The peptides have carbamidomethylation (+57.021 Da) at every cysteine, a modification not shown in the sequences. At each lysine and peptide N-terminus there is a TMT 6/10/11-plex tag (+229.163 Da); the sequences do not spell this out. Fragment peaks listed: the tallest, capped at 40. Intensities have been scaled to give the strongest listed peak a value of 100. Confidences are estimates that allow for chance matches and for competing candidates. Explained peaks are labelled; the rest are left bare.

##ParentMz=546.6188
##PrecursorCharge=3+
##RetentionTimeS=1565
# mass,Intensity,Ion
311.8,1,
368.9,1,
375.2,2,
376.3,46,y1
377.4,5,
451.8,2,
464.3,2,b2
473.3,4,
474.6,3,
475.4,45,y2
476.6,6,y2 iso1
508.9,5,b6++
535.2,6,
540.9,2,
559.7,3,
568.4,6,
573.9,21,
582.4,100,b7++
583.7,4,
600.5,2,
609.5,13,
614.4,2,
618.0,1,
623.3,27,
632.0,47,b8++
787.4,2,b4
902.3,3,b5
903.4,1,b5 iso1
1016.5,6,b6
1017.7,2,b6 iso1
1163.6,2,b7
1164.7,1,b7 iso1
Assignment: FSCYDNFVK
Estimated probability: 0.99
PTMs: only the fixed ones; Elemental formula: C70[13C]8H114N14[15N]2O20S; Monoisotopic mass: 1636.8325 Da; Error: +1.3 ppm; From protein: Mitochondrial protein C2orf69 (C2orf69, Q8N8R5); Location: 160-168; Organism: Homo sapiens; Measured neutral mass: 1636.835 Da

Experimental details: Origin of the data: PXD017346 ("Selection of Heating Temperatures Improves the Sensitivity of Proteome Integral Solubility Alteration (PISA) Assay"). In terms of species, the sample is from Homo sapiens. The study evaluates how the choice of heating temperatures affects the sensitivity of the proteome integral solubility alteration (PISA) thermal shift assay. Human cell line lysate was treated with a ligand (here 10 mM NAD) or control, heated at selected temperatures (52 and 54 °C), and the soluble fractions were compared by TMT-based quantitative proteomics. Lysates reduced (TCEP), alkylated (iodoacetamide), SP3 on-bead Lys-C/trypsin digestion, TMT labelling, pooling, high-pH reversed-phase fractionation into 24 fractions; LC-MS/MS with FAIMS on Orbitrap Fusion. Sample conditions: material: cell line lysate. Peptides were generated by digestion with trypsin. Spectra were acquired by CID fragmentation; the instrument was Orbitrap Fusion. Fragment tolerance: 0.5 m/z.